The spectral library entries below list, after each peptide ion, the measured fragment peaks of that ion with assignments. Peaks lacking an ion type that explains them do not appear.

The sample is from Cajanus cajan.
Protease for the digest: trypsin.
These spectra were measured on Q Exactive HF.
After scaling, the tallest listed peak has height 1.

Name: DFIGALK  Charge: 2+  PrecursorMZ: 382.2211
130.086 (0.14)[y1-NH3] 147.113 (0.22)[y1] 171.113 (0.15)[internal IG]
185.129 (0.01)[internal AL] 235.108 (1.00)[a2] 242.150 (0.29)[internal IGA]
242.187 (0.05)[y2-H2O] 245.092 (0.06)[b2-H2O] 260.197 (0.19)[y2]
263.102 (0.12)[b2] 331.234 (0.06)[y3] 355.234 (0.02)[internal IGAL]
388.255 (0.43)[y4] 501.339 (0.33)[y5]
How sure: secure

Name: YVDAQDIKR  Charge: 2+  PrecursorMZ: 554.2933
136.076 (0.93)[imm. Y] 159.077 (0.02)[internal DA-CO] 175.119 (0.18)[y1]
187.072 (0.02)[internal DA] 235.144 (0.62)[a2] 244.093 (0.02)[internal QD]
263.139 (0.08)[b2] 286.187 (0.03)[y2-NH3] 303.214 (0.02)[y2]
315.130 (0.02)[internal DAQ] 365.714 (0.02)[y6 2+] 378.166 (0.06)[b3]
416.298 (0.13)[y3] 423.226 (0.05)[y7 2+] 430.157 (0.03)[internal DAQD]
531.327 (0.10)[y4] 642.357 (0.02)[y5-NH3] 659.384 (0.15)[y5]
713.393 (0.02)[y6-NH3] 730.421 (0.30)[y6] 827.438 (0.02)[y7-H2O]
828.421 (0.11)[y7-NH3] 845.447 (1.00)[y7] 944.520 (0.16)[y8]
How sure: secure

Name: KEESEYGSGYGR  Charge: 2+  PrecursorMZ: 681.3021
136.076 (0.16)[imm. Y] 158.093 (0.04)[y1-NH3] 175.119 (0.13)[y1]
217.083 (0.04)[internal ES] 232.141 (0.04)[y2] 240.135 (0.27)[b2-H2O]
241.118 (0.08)[b2-NH3] 258.145 (0.09)[b2] 369.177 (0.09)[b3-H2O]
370.161 (0.03)[b3-NH3] 387.186 (0.06)[b3] 452.227 (0.07)[y4]
539.258 (0.11)[y5] 579.253 (0.04)[y6-NH3] 596.279 (0.56)[y6]
603.263 (0.03)[b5] 672.299 (0.10)[precursor-H2O 2+] 672.792 (0.11)[precursor-NH3 2+]
759.343 (0.68)[y7] 870.376 (0.03)[y8-H2O] 888.385 (0.27)[y8]
957.410 (0.09)[y9-H2O] 975.417 (0.77)[y9] 1086.447 (0.24)[y10-H2O]
1104.460 (1.00)[y10] 1130.465 (0.03)[b10] 1215.492 (0.17)[y11-H2O]
1233.502 (0.99)[y11]
How sure: secure